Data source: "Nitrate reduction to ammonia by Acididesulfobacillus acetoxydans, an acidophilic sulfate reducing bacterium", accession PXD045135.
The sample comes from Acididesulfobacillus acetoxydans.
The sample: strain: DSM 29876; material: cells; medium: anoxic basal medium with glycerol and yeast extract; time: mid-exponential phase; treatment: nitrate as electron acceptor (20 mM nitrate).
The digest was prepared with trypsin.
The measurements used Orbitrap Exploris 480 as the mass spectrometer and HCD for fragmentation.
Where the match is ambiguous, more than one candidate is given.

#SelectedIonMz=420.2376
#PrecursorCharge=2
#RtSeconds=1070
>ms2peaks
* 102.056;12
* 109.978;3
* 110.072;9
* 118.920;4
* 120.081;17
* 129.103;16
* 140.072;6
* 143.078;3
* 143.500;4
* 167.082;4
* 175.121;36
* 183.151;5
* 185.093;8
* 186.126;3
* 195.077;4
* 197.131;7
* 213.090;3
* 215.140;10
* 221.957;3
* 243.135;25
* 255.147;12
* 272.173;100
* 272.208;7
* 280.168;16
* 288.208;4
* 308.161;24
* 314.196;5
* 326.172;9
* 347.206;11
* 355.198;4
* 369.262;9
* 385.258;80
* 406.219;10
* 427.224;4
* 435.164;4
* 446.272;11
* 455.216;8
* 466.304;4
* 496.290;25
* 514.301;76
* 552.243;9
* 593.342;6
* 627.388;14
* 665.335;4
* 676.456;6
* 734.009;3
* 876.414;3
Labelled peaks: 514.301 -> y(4) | 175.121 -> y(1) | 496.290 -> y(4)-18 | 308.161 -> b(3)-18 | 102.056 -> immonium E | 326.172 -> b(3) | 197.131 -> b(2)
What it could be:
- VPELPER - 0.45
- other - 0.55